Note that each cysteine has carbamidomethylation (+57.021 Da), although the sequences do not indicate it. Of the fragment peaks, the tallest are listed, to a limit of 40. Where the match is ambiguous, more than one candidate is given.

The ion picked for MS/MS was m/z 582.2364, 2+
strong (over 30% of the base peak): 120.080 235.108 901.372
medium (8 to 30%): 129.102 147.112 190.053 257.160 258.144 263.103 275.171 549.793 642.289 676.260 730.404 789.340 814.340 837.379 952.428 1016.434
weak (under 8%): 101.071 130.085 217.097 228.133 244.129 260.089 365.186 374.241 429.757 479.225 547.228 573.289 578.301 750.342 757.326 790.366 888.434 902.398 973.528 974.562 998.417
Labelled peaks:
y1 +K 147.112
y3 +M(+15.99)A 365.186
y4 +N 479.225
y5 +Y 642.289
y6 +D 757.326
y7 +G 814.340
y8 +S 901.372
b2 +FD 263.103
y1-H2O 129.102
y1-NH3 130.085
y7-CH4SO 750.342
y8-CH4SO 837.379
a2 235.108
internal-DSG 260.089
imm. F 120.080
Best candidate: FDSGDYNM(+15.99)AK
Reliability: 99%
Modifications: oxidation on M8
Monoisotopic mass: 1162.4601 Da
Precursor mass error: -1.6 ppm
Explained intensity: 58%
Backbone bonds with an ion: 7 of 9

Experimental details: The sample was obtained from Homo sapiens. MS/MS fragmentation: HCD.